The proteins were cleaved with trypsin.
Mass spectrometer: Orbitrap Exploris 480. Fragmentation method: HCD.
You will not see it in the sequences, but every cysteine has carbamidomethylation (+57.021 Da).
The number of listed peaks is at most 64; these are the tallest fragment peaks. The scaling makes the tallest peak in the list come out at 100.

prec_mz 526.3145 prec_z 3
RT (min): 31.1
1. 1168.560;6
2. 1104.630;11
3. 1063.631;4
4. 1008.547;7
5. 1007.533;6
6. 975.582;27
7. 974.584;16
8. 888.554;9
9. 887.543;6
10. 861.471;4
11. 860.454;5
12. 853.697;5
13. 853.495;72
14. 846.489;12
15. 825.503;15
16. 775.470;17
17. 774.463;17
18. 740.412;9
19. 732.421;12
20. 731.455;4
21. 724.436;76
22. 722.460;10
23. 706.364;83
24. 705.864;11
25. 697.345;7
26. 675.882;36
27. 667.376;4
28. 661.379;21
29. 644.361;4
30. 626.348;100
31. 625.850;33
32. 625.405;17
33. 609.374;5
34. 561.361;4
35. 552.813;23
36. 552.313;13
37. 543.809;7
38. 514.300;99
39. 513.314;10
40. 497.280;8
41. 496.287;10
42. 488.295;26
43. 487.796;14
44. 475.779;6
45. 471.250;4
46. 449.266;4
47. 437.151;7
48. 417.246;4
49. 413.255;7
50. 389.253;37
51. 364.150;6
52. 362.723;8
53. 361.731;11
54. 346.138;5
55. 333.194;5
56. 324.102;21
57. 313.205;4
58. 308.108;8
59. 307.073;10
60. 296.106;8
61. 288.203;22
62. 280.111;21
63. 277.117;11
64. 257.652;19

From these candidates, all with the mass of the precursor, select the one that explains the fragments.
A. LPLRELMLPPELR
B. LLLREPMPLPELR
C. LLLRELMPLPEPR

Answer: B (LLLREPMPLPELR).

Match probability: 99%
Ions assigned: 257.652 (y(4)^2), 288.203 (y(2)), 313.205 (b(5)^2), 361.731 (b(6)^2), 362.723 (y(6)^2), 417.246 (y(3)), 475.779 (b(8)^2), 496.287 (y(4)-18), 497.280 (y(4)-17), 514.300 (y(4)), 609.374 (y(5)-18), 625.405 (b(5)), 667.376 (y(11)-17^2), 675.882 (y(11)^2), 722.460 (b(6)), 724.436 (y(6)), 732.421 (y(12)^2), 825.503 (a(7)), 853.495 (b(7)), 1063.631 (b(9))
Looks chimeric with: YCFESLLNRFPK/3 at m/z 525.27, with 324.102 (b(2)), 661.379 (y(5)), 774.463 (y(6)), 887.543 (y(7)), 974.584 (y(8))